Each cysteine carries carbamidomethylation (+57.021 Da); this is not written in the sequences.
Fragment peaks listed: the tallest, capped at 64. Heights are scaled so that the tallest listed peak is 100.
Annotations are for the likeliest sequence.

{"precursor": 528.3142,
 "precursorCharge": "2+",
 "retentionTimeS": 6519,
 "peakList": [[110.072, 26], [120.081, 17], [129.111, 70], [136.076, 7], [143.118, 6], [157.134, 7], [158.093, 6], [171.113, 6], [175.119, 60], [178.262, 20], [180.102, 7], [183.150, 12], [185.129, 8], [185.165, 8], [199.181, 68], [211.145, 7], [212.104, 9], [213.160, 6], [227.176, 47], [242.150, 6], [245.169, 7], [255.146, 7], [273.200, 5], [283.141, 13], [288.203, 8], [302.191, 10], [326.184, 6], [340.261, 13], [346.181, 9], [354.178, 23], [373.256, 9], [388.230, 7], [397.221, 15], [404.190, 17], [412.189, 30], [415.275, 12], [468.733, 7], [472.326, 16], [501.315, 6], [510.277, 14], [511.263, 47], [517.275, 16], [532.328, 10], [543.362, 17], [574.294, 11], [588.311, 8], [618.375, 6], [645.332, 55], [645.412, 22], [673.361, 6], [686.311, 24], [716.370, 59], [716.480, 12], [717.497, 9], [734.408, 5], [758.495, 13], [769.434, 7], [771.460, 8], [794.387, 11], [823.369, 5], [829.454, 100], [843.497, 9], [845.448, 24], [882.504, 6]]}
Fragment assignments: {"175.119": "y1", "404.190": "y4", "517.275": "y5", "588.311": "y6", "645.332": "y7", "716.370": "y8", "829.454": "y9", "227.176": "b2", "340.261": "b3", "158.093": "y1-NH3", "199.181": "a2", "242.150": "internal LAG"}
Shortlist:
  LILAGALGGDR [0.99]
Modified residues: none; Formula: C46H82N14O14; Matched intensity: 40%; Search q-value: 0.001; Source protein: Thiamine diphosphokinase (RHE_CH04030, Q2K312); Protein positions: 96-106; Neutral mass: 1054.614 Da; Order taken from the database: G8-D10

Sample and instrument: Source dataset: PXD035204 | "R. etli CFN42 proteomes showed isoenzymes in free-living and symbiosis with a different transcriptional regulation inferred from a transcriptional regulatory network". Taxonomy: Rhizobium etli CFN 42. Conditions of this sample: strain: CFN42; material: free-living cells; setting: free-living culture; time: 6 h growth; medium: minimal medium with ammonium chloride and succinate. Protease used: trypsin. Note that the data were acquired on LTQ with HCD fragmentation.